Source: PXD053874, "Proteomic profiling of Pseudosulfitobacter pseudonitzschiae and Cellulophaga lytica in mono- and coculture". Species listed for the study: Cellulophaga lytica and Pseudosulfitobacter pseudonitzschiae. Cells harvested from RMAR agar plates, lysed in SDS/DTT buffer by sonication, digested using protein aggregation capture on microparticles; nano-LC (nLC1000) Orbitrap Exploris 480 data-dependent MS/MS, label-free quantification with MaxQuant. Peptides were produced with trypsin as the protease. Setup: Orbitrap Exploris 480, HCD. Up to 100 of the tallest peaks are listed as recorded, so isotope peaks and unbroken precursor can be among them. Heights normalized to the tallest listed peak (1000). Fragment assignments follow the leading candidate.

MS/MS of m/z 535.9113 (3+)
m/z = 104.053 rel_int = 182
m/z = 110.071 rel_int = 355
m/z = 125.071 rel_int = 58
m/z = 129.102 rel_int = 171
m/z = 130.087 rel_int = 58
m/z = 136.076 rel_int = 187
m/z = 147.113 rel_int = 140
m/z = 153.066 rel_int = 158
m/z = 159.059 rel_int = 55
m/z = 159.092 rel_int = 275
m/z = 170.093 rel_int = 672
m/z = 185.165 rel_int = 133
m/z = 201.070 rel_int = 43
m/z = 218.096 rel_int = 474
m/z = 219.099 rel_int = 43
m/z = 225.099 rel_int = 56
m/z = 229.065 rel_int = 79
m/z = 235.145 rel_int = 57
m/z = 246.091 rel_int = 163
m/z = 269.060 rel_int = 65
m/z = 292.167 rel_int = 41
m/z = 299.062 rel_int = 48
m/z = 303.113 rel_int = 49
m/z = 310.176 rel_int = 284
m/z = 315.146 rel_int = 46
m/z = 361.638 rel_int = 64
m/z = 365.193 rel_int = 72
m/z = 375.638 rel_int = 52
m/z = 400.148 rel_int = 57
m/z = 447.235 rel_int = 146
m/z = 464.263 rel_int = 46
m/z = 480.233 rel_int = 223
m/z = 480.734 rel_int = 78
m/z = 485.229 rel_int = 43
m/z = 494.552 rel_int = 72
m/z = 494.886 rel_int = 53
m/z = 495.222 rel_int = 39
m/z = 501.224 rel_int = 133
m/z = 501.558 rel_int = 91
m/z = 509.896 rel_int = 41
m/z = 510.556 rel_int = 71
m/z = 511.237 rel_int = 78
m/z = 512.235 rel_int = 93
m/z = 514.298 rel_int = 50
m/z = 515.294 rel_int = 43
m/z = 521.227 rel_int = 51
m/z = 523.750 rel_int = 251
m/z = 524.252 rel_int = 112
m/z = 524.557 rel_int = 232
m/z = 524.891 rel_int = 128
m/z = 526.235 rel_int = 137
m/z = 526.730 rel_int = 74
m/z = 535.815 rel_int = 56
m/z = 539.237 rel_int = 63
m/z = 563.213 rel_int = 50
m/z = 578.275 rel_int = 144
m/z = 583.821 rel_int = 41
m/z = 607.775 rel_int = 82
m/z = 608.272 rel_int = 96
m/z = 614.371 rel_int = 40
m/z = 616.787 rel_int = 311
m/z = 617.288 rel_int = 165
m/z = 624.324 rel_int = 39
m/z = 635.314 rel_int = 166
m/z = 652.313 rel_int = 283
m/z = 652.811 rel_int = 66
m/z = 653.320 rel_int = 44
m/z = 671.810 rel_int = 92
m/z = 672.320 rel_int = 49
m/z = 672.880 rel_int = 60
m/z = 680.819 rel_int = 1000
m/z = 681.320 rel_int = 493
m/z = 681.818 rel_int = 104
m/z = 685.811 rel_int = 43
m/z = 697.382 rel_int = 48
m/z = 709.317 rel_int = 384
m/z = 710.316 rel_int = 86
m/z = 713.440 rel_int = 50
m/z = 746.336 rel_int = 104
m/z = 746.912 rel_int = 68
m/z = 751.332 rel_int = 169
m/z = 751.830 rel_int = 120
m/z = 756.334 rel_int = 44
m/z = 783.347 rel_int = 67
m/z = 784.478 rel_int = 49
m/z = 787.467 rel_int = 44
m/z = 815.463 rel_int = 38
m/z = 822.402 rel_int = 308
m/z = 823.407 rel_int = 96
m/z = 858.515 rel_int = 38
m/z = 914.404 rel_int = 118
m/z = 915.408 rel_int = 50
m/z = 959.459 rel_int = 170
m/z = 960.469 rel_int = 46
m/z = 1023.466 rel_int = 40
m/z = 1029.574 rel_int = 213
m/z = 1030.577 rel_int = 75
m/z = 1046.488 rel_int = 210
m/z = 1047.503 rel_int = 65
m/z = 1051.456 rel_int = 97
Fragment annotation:
m/z 104.053: immonium M
m/z 110.071: immonium H
m/z 129.102: y1-H2O
m/z 130.087: y1-NH3
m/z 136.076: immonium Y
m/z 147.113: y1
m/z 159.092: immonium W
m/z 218.096: a2
m/z 219.099: a2 13C
m/z 225.099: int. SH
m/z 229.065: b2-NH3
m/z 246.091: b2
m/z 292.167: y2-H2O
m/z 303.113: b3
m/z 310.176: y2
m/z 315.146: int. GAW
m/z 400.148: int. MMH
m/z 447.235: y3
m/z 480.233: y7 2+
m/z 480.734: y7 2+ 13C
m/z 523.750: y8 2+
m/z 524.252: y8 2+ 13C
m/z 563.213: int. MMHY
m/z 578.275: y4
m/z 608.272: y9-NH3 2+
m/z 616.787: y9 2+
m/z 617.288: y9 2+ 13C
m/z 652.313: y10 2+
m/z 652.811: y10 2+ 13C
m/z 671.810: y11-H2O 2+
m/z 680.819: y11 2+
m/z 681.320: y11 2+ 13C
m/z 681.818: y11 2+ 13C2
m/z 709.317: y5
m/z 710.316: y5 13C
m/z 746.336: y12 2+
m/z 822.402: y6
m/z 823.407: y6 13C
m/z 959.459: y7
m/z 960.469: y7 13C
m/z 1046.488: y8
Interpretation: NMGAWSHIMMHYK 99%
Explained intensity: 60%; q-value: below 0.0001; Source protein: oxoglutarate dehydrogenase (succinyl-transferring) (Celly_1820, F0RC09); Position in protein: 864-876; Neutral mass: 1604.712 Da; Order not fixed by the main ion series: none